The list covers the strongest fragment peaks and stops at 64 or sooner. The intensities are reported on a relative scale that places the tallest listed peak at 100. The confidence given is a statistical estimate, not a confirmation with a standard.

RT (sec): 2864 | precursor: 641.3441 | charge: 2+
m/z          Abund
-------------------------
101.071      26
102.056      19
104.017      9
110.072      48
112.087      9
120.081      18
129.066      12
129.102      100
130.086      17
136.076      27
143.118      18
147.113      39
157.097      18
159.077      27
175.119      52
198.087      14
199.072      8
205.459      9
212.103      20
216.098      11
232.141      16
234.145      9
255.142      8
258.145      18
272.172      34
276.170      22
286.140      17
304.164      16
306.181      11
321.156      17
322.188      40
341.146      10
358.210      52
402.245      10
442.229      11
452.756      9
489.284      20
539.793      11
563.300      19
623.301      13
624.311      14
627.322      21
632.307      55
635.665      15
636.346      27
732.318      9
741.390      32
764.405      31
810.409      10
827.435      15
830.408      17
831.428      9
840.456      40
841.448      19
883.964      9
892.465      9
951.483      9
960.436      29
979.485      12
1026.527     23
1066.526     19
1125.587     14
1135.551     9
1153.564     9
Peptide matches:
- GVVE[Carbamidomethyl]VTHDLQK 0.90
Modifications: carbamidomethylation on E4
Error: +0.9 ppm
Share of listed intensity explained: 31%
Protein's organism: Homo sapiens
Residues whose order the peaks leave open: G1-V2, T6-Q10
Explained peaks: [(129.10, "a2"), (110.07, "imm. H"), (840.46, "y7"), (147.11, "y1"), (741.39, "y6"), (101.07, "imm. Q"), (1026.53, "y8"), (563.30, "y9^2"), (258.15, "y2-NH3"), (157.10, "b2"), (130.09, "y1-NH3"), (1125.59, "y9"), (442.23, "b4")]

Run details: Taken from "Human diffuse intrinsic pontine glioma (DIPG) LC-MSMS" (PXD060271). The sample originates from Homo sapiens. Recorded for this sample: material: cells; extract: anti-Flag immunoprecipitation. Enzymatic digestion was performed using trypsin. Mass spectrometer Q Exactive HF, fragmentation HCD.